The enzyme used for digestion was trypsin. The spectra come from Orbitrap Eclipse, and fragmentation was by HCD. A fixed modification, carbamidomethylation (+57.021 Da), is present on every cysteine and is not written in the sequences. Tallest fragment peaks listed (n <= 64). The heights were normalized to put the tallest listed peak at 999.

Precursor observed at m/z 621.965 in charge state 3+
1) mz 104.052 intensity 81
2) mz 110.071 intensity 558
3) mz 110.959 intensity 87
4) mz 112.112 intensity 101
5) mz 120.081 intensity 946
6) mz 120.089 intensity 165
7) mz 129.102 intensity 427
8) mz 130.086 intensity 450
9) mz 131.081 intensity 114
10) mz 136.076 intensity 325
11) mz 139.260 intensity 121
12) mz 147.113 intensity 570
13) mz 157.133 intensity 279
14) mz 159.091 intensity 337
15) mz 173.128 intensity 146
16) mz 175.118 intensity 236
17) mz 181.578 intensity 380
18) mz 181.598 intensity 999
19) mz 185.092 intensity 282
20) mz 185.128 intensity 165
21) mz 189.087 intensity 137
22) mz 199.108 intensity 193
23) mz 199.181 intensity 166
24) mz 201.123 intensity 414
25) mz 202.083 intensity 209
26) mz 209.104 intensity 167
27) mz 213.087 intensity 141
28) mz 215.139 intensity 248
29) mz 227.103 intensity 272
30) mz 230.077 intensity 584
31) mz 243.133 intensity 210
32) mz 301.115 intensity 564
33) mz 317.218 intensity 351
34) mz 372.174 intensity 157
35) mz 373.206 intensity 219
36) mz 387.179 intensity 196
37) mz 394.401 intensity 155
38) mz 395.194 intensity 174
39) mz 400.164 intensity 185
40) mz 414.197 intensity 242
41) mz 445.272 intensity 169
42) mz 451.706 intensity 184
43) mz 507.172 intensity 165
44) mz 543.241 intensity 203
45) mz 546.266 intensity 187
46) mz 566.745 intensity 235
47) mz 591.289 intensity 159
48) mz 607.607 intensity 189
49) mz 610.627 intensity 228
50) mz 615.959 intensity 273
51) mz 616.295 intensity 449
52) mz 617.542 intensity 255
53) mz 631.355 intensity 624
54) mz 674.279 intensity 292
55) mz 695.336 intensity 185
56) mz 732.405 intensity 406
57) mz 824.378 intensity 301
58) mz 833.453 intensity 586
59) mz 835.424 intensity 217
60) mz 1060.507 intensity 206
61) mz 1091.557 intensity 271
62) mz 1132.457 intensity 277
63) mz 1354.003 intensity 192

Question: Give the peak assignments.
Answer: 147.113 (y1 +K) | 317.218 (y3 +GL) | 445.272 (y4 +Q) | 631.355 (y5 +W) | 732.405 (y6 +T) | 833.453 (y7 +T) | 546.266 (y9^2 +EE) | 230.077 (b2 +ND) | 301.115 (b3 +A) | 414.197 (b4 +L) | 543.241 (b5 +E) | 674.279 (b6 +M) | 129.102 (y1-H2O) | 130.086 (y1-NH3) | 202.083 (a2) | 615.959 (parent-H2O^3) | 616.295 (parent-NH3^3) | 104.052 (immonium M) | 159.091 (immonium W)

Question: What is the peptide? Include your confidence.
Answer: NDALEMVEETTWQGLK, 0.99

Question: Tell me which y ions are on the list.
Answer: y1, y3, y4, y5, y6, y7 and y9.